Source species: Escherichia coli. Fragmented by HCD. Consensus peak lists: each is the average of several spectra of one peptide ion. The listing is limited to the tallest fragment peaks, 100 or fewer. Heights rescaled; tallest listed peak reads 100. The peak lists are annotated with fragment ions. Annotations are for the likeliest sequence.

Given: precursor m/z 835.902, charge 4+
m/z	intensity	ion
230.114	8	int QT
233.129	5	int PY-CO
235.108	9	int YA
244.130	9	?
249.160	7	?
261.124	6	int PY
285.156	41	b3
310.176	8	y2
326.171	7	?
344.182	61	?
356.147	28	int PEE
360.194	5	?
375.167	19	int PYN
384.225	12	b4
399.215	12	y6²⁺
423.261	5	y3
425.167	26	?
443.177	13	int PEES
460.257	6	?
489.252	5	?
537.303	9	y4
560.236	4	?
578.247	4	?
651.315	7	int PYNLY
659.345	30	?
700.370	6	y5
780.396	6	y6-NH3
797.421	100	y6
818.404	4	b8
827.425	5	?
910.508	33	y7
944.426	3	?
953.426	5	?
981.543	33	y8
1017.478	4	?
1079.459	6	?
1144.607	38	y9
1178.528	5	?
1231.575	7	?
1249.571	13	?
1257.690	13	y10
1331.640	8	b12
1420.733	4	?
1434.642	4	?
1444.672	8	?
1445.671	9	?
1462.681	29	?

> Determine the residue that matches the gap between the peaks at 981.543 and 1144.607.
The interval measures 163.064 and matches tyrosine (Y), residue mass 163.063.

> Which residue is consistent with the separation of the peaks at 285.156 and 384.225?
The residue matching the gap of 99.069 is valine (V), residue mass 99.068.

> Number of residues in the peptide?
Residue count: 28.

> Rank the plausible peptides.
NVAVFDTAFHQTM[Oxidation]PEESYLYALPYNLYK 0.98

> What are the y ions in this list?
y2, y3, y4, y5, y6, y7, y8, y9 and y10.